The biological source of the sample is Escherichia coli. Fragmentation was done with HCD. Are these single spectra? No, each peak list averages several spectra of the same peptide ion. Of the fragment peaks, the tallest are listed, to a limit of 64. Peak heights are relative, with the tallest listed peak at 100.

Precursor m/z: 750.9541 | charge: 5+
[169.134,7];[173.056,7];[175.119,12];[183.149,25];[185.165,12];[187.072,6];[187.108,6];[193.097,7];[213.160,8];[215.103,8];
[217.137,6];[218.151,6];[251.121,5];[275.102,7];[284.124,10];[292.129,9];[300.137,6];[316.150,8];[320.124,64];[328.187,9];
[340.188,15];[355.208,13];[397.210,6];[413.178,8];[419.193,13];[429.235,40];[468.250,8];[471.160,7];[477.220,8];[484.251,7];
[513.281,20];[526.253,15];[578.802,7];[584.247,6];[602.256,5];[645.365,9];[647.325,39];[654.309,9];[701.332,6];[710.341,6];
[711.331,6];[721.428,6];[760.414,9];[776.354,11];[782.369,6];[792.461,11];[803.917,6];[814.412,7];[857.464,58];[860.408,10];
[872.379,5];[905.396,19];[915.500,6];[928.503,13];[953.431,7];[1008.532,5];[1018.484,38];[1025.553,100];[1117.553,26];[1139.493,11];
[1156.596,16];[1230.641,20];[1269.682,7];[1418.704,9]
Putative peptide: ADPLEQGAGDQGLMFGYATN(+0.98)ETDVLMPAPITYAHR (highly likely)
Molecular formula: C164H248N42O55S2
Monoisotopic mass: 3749.7342 Da
Matched intensity: 55%
From protein: S-adenosylmethionine synthase (metK, P0A817)
Location: 110-144
Protein's organism: Escherichia coli
Peak assignments:
- 173.056: int(GD)
- 175.119: y1
- 185.165: int(VL-CO)
- 187.072: b2
- 187.108: int(DV-CO)
- 213.160: int(VL)
- 215.103: int(DV)
- 284.124: b3
- 292.129: int(GYA)
- 300.137: int(MPA)
- 316.150: int(TDV)
- 328.187: int(DVL)
- 340.188: int(PLE)
- 397.210: b4
- 429.235: y7 2+
- 468.250: int(PLEQ)
- 513.281: y9 2+
- 526.253: b5
- 578.802: y10 2+
- 647.325: y5
- 654.309: b6
- 711.331: b7
- 760.414: y6
- 782.369: b8
- 857.464: y7
- 928.503: y8
- 1008.532: y9-NH3
- 1025.553: y9
- 1139.493: b12
- 1156.596: y10
- 1269.682: y11